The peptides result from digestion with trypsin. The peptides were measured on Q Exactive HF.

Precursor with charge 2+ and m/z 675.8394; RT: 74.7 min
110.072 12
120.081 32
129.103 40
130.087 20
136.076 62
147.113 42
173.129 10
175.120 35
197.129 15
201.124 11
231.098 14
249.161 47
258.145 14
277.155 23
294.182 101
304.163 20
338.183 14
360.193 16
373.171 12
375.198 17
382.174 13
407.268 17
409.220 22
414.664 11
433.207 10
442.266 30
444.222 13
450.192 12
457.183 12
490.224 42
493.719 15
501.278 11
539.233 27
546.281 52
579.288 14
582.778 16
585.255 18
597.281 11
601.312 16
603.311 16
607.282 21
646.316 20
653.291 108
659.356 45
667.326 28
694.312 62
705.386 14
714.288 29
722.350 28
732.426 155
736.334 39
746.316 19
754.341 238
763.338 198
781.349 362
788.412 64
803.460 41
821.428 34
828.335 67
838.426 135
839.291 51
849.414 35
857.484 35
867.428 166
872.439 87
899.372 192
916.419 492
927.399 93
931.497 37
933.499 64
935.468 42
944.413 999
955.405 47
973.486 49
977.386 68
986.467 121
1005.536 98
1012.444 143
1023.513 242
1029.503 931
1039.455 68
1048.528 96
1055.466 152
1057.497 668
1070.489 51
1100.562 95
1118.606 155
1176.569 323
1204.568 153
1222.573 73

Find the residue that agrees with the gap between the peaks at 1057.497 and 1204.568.
They sit 147.071 apart, and that matches phenylalanine (F) (residue mass 147.068).

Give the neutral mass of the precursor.
A neutral mass of 1349.664 Da follows from (m/z − 1.00728) × 2.

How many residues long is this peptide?
Peptide length = 11 residues.

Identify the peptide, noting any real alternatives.
RAESYSSYIFK 0.99

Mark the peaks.
immonium F (120.081); y(1)-H2O (129.103); y(1)-NH3 (130.087); immonium Y (136.076); y(1) (147.113); y(2)-NH3 (277.155); y(2) (294.182); b(7)-H2O 2+ (382.174); y(3) (407.268); b(4) (444.222); a(5) (579.288); b(5) (607.282); precursor-NH3 2+ (667.326); b(6) (694.312); b(7)-H2O (763.338); b(7) (781.349); a(8) (916.419); b(8) (944.413); a(9) (1029.503); b(9) (1057.497); y(10)-H2O (1176.569); b(10) (1204.568)
Looks chimeric with: TSMHQENAVGVLTYGEER/3 at m/z 674.32, with y(1) (175.120); y(2) (304.163); y(3) (433.207); y(4) (490.224); y(5) (653.291); b(6) (714.288); y(6) (754.341); b(7) (828.335); y(7) (867.428); b(8) (899.372); y(9) (1023.513); b(10) (1055.466)